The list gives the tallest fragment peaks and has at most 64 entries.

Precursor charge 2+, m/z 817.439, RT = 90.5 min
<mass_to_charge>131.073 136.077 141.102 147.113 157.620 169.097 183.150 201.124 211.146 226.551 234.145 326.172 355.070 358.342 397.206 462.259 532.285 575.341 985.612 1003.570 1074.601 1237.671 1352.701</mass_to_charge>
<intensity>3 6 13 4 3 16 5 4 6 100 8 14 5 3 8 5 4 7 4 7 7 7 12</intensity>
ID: APLDYADLTVIDLSK
Probability: 0.99
Alternative assignments: -
Elemental formula: C74H120N16O25; Calculated mass: 1632.8611 Da; Observed mass: 1632.863 Da; Order not fixed by the main ion series: A1-P2, D7-V10, D12-L13
Peak annotations: 147.113: y1+ | 234.145: y2+ | 462.259: y4+ | 575.341: y5+ | 1003.570: y9+ | 1074.601: y10+ | 1237.671: y11+ | 1352.701: y12+ | 169.097: b2+ | 397.206: b4+ | 141.102: a2+ | 326.172: internal PLD | 136.077: imm Y

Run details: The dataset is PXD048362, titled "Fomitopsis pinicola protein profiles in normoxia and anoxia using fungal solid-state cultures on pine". Sampled organism(s): Fomitopsis pinicola. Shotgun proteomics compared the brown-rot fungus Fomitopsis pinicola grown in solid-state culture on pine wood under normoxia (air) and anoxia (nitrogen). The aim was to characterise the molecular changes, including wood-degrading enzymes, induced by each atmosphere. The proteins underwent trypsin digestion. Data acquired on Orbitrap Exploris 480.